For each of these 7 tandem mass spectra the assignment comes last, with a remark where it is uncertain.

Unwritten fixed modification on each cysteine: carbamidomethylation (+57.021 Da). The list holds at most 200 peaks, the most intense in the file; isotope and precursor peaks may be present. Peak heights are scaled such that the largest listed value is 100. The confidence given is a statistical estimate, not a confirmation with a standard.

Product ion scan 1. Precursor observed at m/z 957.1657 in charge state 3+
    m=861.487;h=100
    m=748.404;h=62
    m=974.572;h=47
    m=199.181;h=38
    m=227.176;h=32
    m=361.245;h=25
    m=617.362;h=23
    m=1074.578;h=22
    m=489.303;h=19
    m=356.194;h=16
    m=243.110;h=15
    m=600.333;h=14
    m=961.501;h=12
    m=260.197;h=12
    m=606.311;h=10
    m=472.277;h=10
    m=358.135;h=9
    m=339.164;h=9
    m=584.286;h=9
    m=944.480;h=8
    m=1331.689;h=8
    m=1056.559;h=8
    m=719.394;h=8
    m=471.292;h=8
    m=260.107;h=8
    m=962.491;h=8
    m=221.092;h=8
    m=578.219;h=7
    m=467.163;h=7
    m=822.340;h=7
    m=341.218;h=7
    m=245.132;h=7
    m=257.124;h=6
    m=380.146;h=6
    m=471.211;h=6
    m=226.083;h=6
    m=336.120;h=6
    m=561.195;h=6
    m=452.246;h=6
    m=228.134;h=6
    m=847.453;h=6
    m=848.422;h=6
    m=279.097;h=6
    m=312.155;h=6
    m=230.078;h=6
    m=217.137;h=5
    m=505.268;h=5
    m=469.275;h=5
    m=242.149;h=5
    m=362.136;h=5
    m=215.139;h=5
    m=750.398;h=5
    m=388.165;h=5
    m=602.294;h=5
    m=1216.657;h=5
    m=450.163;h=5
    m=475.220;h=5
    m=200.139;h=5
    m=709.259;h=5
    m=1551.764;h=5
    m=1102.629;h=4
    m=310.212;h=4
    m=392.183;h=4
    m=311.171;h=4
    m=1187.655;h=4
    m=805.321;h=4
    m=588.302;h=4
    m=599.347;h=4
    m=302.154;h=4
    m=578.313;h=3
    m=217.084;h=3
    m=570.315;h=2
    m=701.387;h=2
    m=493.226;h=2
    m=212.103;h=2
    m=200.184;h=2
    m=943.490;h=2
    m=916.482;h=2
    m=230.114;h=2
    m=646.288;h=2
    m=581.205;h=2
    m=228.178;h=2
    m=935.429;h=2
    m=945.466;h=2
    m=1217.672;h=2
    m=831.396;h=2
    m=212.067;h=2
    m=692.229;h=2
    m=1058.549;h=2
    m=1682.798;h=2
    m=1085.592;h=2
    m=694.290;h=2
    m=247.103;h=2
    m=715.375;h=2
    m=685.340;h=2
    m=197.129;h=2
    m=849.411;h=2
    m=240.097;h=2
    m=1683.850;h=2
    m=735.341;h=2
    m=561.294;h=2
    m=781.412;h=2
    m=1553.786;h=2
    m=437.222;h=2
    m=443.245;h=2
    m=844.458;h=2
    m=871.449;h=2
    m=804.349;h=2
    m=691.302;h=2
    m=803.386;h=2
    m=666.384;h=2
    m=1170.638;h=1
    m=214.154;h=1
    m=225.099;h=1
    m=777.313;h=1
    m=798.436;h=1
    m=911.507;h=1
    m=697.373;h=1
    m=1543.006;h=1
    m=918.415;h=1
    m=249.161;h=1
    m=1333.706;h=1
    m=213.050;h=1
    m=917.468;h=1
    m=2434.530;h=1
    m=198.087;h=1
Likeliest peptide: LLYDTLQNILMGYDNQIIMQQTLK
Confidence: secure
Alternatives: none
Elemental formula: C128H209N31O39S2
Matched intensity: 79%
Cleavages seen: 19 of 23
Species: Sordaria macrospora
Observed mass: 2868.475 Da
Residues the ladder does not order: Y3-D4, G12-Y13, L23-K24
Interpreted peaks:
m/z 861.487: y7
m/z 748.404: y6
m/z 974.572: y8
m/z 199.181: a2
m/z 227.176: b2
m/z 361.245: y3
m/z 617.362: y5
m/z 1074.578: b9
m/z 489.303: y4
m/z 356.194: int. LQN
m/z 243.110: int. QN
m/z 600.333: y5-NH3
m/z 961.501: b8
m/z 260.197: y2
m/z 606.311: b5
m/z 472.277: y4-NH3
m/z 358.135: int. DNQ
m/z 944.480: b8-NH3
m/z 1331.689: y11
m/z 1056.559: b9-H2O
m/z 719.394: b6
m/z 471.292: y4-H2O
m/z 260.107: int. MQ
m/z 221.092: int. GY
m/z 341.218: int. NIL
m/z 245.132: int. LM
m/z 257.124: int. QQ
m/z 380.146: int. YDT
m/z 336.120: int. GYD
m/z 228.134: int. NI
m/z 847.453: b7
m/z 279.097: int. YD
m/z 230.078: int. DN
m/z 217.137: int. LM-CO
m/z 505.268: b4
m/z 469.275: int. LQNI
m/z 242.149: int. LQ
m/z 362.136: int. YDT-H2O
m/z 215.139: int. TL
m/z 388.165: int. MQQ
m/z 1216.657: y10
m/z 450.163: int. GYDN
m/z 200.139: int. NI-CO
m/z 1551.764: y13
m/z 1102.629: y9
m/z 392.183: int. LYD
m/z 1187.655: b10
m/z 588.302: b5-H2O
m/z 599.347: y5-H2O
m/z 302.154: int. LMG
m/z 217.084: int. DT
m/z 701.387: b6-H2O
m/z 493.226: int. LYDT
m/z 212.103: int. QT-H2O
m/z 200.184: a2 iso1
m/z 943.490: b8-H2O
m/z 230.114: int. QT
m/z 228.178: b2 iso1
m/z 1682.798: y14
m/z 1085.592: y9-NH3
m/z 197.129: int. TL-H2O
m/z 844.458: y7-NH3
m/z 1170.638: b10-NH3
m/z 214.154: int. LQ-CO

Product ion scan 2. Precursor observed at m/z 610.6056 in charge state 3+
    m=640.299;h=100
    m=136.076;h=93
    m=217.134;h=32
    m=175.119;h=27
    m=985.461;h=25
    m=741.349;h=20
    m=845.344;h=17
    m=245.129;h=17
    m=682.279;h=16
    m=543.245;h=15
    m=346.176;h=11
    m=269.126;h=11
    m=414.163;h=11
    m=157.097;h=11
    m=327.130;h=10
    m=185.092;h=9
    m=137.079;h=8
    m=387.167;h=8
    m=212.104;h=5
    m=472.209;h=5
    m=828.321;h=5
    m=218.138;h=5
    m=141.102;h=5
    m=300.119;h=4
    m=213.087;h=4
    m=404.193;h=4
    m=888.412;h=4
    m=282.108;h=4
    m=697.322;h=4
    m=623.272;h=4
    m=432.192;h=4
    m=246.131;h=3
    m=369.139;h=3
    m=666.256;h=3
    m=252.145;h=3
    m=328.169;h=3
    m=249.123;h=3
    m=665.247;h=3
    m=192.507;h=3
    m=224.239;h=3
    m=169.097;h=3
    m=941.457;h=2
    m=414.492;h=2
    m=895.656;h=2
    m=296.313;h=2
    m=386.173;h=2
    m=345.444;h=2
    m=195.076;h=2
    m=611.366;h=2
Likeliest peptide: SPDNPNGYPFTPACHR
Confidence: secure
Alternatives: none
Elemental formula: C79H112N24O25S
Matched intensity: 91%
Cleavages seen: 11 of 15
Species: Sordaria macrospora
Observed mass: 1828.795 Da
Residues the ladder does not order: S1-P2, P5-G7, C14-H15
Interpreted peaks:
m/z 640.299: y5
m/z 136.076: immonium Y
m/z 217.134: int. PF-CO
m/z 175.119: y1
m/z 985.461: y8
m/z 741.349: y6
m/z 845.344: b8
m/z 245.129: int. PF
m/z 682.279: b7
m/z 543.245: y4
m/z 346.176: int. PFT
m/z 269.126: int. PNG
m/z 414.163: b4
m/z 157.097: a2
m/z 327.130: int. PDN
m/z 185.092: b2
m/z 137.079: immonium Y iso1
m/z 212.104: int. NP
m/z 472.209: y3
m/z 828.321: b8-NH3
m/z 218.138: int. PF-CO iso1
m/z 141.102: int. PA-CO
m/z 300.119: b3
m/z 213.087: int. PD
m/z 888.412: y7
m/z 282.108: b3-H2O
m/z 623.272: y5-NH3
m/z 432.192: int. PNGY
m/z 246.131: int. PF iso1
m/z 249.123: int. FT
m/z 665.247: b7-NH3
m/z 169.097: int. PA

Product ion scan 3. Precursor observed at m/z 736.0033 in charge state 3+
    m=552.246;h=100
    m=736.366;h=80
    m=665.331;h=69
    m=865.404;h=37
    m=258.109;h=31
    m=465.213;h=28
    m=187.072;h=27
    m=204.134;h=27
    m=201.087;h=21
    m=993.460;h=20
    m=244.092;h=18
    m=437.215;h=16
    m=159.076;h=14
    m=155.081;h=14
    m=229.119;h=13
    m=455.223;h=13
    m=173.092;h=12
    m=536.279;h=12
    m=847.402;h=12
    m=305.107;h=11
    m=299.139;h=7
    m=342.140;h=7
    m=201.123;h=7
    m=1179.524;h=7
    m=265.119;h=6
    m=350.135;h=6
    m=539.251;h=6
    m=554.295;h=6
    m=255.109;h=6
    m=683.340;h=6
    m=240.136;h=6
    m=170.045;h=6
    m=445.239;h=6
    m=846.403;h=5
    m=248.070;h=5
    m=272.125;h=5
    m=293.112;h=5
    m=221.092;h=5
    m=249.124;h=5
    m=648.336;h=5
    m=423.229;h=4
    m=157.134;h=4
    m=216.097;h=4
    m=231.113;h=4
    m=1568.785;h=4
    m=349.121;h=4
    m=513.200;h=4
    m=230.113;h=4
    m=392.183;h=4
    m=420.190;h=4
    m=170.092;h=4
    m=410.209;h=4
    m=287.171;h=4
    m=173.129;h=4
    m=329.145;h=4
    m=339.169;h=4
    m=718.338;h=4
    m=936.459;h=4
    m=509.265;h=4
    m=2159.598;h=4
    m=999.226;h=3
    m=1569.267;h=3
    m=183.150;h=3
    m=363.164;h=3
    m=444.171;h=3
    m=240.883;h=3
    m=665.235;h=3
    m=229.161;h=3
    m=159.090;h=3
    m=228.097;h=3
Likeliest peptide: GGTGSIVEYYGEGAEALSCTGK
Confidence: probable
Alternatives: none
Elemental formula: C93H144N24O36S
Matched intensity: 69%
Cleavages seen: 9 of 21
Species: Sordaria macrospora
Observed mass: 2204.988 Da
Residues the ladder does not order: G1-T3, G4-Y10, G11-E12, E15-A16, C19-T20, G21-K22
Interpreted peaks:
m/z 552.246: y5
m/z 665.331: y6
m/z 865.404: y8
m/z 258.109: int. EGA
m/z 465.213: y4
m/z 187.072: int. GE
m/z 204.134: y2
m/z 201.087: int. AE
m/z 993.460: y10
m/z 244.092: int. GEG
m/z 159.076: int. GT
m/z 229.119: int. VE
m/z 455.223: b6-H2O
m/z 173.092: int. AE-CO
m/z 847.402: y8-H2O
m/z 342.140: b5-H2O
m/z 201.123: int. SI
m/z 1179.524: y12
m/z 265.119: int. EY-CO
m/z 350.135: int. YGE
m/z 554.295: b7-H2O
m/z 255.109: b4-H2O
m/z 683.340: b8-H2O
m/z 846.403: b9-H2O
m/z 248.070: int. SC
m/z 272.125: int. AEA
m/z 293.112: int. EY
m/z 221.092: int. YG
m/z 216.097: b3
m/z 349.121: int. SCT
m/z 513.200: int. EYYG
m/z 392.183: int. VEY
m/z 287.171: y3-H2O
m/z 173.129: int. SI-CO
m/z 329.145: int. GAEA
m/z 936.459: y9

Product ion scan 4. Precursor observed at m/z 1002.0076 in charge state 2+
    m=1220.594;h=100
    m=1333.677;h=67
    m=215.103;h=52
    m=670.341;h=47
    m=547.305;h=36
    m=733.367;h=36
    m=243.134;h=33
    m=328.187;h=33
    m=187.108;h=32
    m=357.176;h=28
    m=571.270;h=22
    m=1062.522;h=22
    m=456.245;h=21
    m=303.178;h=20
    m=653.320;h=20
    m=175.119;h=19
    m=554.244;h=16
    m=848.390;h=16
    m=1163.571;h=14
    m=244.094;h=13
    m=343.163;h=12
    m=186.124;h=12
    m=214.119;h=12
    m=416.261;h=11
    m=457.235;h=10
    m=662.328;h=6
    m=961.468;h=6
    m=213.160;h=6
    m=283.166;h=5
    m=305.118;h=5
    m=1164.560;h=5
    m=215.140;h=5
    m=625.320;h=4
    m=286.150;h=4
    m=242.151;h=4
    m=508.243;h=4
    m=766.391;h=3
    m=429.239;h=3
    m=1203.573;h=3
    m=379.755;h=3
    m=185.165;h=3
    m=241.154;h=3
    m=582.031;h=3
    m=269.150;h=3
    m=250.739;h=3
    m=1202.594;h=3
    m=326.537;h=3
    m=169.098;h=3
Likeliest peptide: DVLENVIGTTLDADMLQR
Confidence: secure
Alternatives: none
Elemental formula: C84H143N23O31S
Matched intensity: 93%
Cleavages seen: 15 of 17
Species: Sordaria macrospora
Observed mass: 2002.001 Da
Residues the ladder does not order: D1-V2, E4-N5
Interpreted peaks:
m/z 1220.594: y11
m/z 1333.677: y12
m/z 215.103: b2
m/z 670.341: b6
m/z 547.305: y4
m/z 733.367: y6
m/z 243.134: int. LE
m/z 328.187: b3
m/z 187.108: a2
m/z 357.176: int. LEN
m/z 571.270: b5
m/z 1062.522: y9
m/z 456.245: int. VLEN
m/z 303.178: y2
m/z 653.320: b6-NH3
m/z 175.119: y1
m/z 554.244: b5-NH3
m/z 848.390: y7
m/z 1163.571: y10
m/z 244.094: int. EN
m/z 343.163: int. ENV
m/z 186.124: int. NV-CO
m/z 214.119: int. NV
m/z 416.261: y3
m/z 662.328: y5
m/z 961.468: y8
m/z 213.160: int. VL
m/z 215.140: int. TL
m/z 286.150: y2-NH3
m/z 242.151: int. LQ
m/z 766.391: b7-NH3
m/z 1203.573: y11-NH3
m/z 185.165: int. VL-CO
m/z 1202.594: y11-H2O

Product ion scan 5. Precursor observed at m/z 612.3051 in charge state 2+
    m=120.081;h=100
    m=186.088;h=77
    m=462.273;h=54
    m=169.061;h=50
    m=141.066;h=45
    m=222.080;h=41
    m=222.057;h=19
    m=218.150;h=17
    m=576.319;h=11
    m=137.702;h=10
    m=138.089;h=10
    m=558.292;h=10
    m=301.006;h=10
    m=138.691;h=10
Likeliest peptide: ANFSDLNPFAK
Confidence: probable
Alternatives: none
Elemental formula: C56H82N14O17
Matched intensity: 67%
Cleavages seen: 4 of 10
Species: Sordaria macrospora
Observed mass: 1222.596 Da
Residues the ladder does not order: A1-N2, F3-L6, P8-F9, A10-K11
Interpreted peaks:
m/z 120.081: immonium F
m/z 186.088: b2
m/z 462.273: y4
m/z 169.061: b2-NH3
m/z 218.150: y2
m/z 576.319: y5

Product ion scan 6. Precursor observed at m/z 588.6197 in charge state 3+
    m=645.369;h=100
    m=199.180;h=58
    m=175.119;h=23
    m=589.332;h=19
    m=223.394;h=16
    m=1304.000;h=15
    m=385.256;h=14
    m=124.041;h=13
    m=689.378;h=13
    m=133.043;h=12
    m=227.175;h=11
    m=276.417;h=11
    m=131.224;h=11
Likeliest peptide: IICTDPNTGM[Oxidation]PYPLR
Confidence: probable
Alternatives: none
Elemental formula: C76H122N20O24S2
Matched intensity: 69%
Cleavages seen: 4 of 14
Species: Sordaria macrospora
Observed mass: 1762.837 Da
Residues the ladder does not order: C3-M10, P11-Y12, P13-L14
Interpreted peaks:
m/z 645.369: y5
m/z 199.180: a2
m/z 175.119: y1
m/z 385.256: y3
m/z 133.043: immonium C(cam)
m/z 227.175: b2

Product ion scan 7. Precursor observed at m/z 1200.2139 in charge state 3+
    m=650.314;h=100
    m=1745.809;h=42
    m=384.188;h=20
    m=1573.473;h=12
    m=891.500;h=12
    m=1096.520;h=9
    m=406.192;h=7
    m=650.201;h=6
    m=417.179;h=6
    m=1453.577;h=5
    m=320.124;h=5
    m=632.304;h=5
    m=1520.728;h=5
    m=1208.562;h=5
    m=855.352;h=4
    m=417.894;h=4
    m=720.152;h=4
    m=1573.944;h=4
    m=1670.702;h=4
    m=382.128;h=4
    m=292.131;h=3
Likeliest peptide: GGSSYQSQAGQSFNAPGTQPGAGPSASDDLKPFGDSK
Confidence: uncertain
Alternatives: none
Observed mass: 3597.620 Da
Interpreted peaks:
m/z 650.314: y6
m/z 1745.809: y18
m/z 384.188: int. PGTQ
m/z 891.500: y8
m/z 406.192: y4
m/z 417.179: int. PFGD
m/z 1453.577: b15-NH3
m/z 320.124: int. FGD
m/z 632.304: y6-H2O
m/z 1520.728: y15
m/z 1208.562: y11
m/z 292.131: int. YQ

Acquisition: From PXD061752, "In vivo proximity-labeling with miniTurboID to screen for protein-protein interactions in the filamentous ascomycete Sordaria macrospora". Species sampled: Sordaria macrospora. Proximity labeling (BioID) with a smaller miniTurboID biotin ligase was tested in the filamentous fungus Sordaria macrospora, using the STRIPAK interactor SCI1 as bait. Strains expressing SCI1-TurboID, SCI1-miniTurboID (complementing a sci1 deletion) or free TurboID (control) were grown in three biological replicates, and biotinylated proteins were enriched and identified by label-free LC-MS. Enzymatic digestion was performed using trypsin. The spectra were recorded on Q Exactive HF. Note that fragments of known charge are reported as if singly charged.